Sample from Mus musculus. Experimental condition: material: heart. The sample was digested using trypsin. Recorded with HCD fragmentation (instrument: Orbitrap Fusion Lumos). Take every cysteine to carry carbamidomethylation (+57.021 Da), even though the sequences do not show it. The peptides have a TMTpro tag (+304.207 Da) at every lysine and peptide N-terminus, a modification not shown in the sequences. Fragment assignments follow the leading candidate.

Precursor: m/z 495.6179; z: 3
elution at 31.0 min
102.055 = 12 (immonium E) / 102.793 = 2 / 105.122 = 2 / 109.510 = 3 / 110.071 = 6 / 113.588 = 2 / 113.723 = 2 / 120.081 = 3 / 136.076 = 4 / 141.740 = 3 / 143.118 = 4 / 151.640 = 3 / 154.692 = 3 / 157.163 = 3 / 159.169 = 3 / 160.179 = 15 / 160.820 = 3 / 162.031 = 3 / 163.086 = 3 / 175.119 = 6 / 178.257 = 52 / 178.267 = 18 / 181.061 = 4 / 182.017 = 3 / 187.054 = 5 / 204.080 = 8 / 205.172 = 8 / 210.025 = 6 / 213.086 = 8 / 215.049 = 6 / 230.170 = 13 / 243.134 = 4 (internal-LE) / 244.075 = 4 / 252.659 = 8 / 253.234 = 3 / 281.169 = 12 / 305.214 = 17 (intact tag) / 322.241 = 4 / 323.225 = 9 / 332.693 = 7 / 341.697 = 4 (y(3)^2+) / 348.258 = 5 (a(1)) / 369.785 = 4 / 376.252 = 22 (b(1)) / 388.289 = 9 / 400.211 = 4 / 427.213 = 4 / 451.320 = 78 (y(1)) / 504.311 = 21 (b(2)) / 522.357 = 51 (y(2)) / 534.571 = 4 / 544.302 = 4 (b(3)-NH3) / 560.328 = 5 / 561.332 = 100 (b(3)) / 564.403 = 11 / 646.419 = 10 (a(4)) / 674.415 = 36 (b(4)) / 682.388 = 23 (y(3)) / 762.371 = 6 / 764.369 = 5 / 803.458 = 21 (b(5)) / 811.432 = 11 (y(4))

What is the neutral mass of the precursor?
Neutral mass: 1483.832 Da; formula: (m/z − 1.00728) × 3.

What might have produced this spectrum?
AQGLECAK
Confidence in the match: firm, 99%

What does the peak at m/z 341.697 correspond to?
Ion: y(3)^2+. m/z: 341.697. Corresponds to the last 3 residues (CAK), charge 2+.

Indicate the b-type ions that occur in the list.
b1, b2, b3, b4 and b5.